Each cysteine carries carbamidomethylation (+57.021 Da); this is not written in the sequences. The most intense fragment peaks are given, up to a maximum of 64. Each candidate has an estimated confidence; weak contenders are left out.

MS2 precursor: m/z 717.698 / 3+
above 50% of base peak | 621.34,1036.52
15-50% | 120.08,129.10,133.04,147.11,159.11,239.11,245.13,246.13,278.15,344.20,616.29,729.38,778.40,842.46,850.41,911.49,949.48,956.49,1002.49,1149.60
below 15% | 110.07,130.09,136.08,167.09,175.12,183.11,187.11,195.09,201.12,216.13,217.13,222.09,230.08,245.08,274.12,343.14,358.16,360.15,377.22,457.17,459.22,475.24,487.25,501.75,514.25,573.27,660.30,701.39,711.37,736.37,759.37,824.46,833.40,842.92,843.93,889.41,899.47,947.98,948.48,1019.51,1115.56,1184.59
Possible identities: {"SKGVDEILCISVNDPFVMK": "confident"}
Modified residues: only the fixed ones | Monoisotopic mass: 2150.0752 Da | Matched intensity: 76% | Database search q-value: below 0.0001 | Measured neutral mass: 2150.072 Da | Order not fixed by the main ion series: S1-K2, G3-D5, P15-F16
Peak identities:
  147.11 y1
  278.15 y2
  377.22 y3
  621.34 y5
  736.37 y6
  850.41 y7
  949.48 y8
  475.24 y8++
  1036.52 y9
  1149.60 y10
  216.13 b2
  487.25 b5
  616.29 b6
  729.38 b7
  842.46 b8
  1002.49 b9
  501.75 b9++
  129.10 y1-H2O
  130.09 y1-NH3
  711.37 b7-H2O
  824.46 b8-H2O
  1184.59 b11-H2O
  701.39 a7
  159.11 internal-SV-CO
  183.11 internal-IS-H2O
  187.11 internal-SV
  201.12 internal-IS
  217.13 internal-PF-CO
  230.08 internal-ND
  245.08 internal-DE
  245.13 internal-PF
  246.13 internal-LC-CO
  274.12 internal-LC
  344.20 internal-PFV
  358.16 internal-DEI
  360.15 internal-DPF
  459.22 internal-DPFV
  120.08 imm F
  133.04 imm C(cam)

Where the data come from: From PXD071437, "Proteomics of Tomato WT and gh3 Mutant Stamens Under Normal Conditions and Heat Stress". Taxon: Solanum lycopersicum. The sample: strain: Micro-Tom; material: stamens from 10 mm floral buds. Digestion: trypsin. Tandem mass spectra were obtained on Q Exactive.